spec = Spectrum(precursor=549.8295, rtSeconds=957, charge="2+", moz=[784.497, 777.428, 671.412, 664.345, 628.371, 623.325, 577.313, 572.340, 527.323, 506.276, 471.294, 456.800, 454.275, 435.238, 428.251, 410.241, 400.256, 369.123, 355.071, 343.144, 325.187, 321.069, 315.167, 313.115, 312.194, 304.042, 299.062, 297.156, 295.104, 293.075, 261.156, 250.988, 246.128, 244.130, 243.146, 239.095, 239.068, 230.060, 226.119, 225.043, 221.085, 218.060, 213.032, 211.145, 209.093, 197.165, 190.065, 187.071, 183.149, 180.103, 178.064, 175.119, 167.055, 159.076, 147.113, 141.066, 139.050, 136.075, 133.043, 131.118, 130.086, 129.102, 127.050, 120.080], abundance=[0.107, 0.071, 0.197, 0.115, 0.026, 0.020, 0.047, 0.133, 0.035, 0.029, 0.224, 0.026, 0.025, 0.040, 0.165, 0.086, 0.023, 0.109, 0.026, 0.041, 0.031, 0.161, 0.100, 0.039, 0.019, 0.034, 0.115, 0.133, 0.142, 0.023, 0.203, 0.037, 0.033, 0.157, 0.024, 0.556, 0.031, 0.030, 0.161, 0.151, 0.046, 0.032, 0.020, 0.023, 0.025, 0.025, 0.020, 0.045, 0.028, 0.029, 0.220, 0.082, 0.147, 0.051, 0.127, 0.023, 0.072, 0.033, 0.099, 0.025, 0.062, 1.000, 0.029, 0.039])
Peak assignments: 129.102 [y1-H2O], 130.086 [y1-NH3], 147.113 [y1], 159.076 [a2], 187.071 [b2], 243.146 [y2-H2O], 244.130 [y2-NH3], 261.156 [y2], 297.156 [b3-H2O], 312.194 [internal-TPL], 315.167 [b3], 325.187 [internal-PLN], 400.256 [a4], 410.241 [b4-H2O], 428.251 [b4], 454.275 [y4-NH3], 456.800 [y8(2+)], 471.294 [y4], 527.323 [b5], 572.340 [y5], 628.371 [b6], 671.412 [y6], 784.497 [y7]
Best candidate: ADKIVTPLNK
Chance of being right: 0.99
Formula: C49H87N13O15 | Calculated monoisotopic mass: 1097.6445 Da | Precursor mass error: -0.0 ppm | Backbone bonds with an ion: 7 of 9 | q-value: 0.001 | Protein's organism: Xenopus laevis | Observed mass: 1097.644 Da | Stretches of unproven order: A1-D2, P7-L8

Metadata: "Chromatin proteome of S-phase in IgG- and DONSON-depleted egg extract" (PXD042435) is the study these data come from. Species of origin: Xenopus laevis. Experimental condition: material: egg extract replicating chromatin; fraction: band 05. The enzyme used for digestion was trypsin. MS used: Orbitrap Fusion Lumos.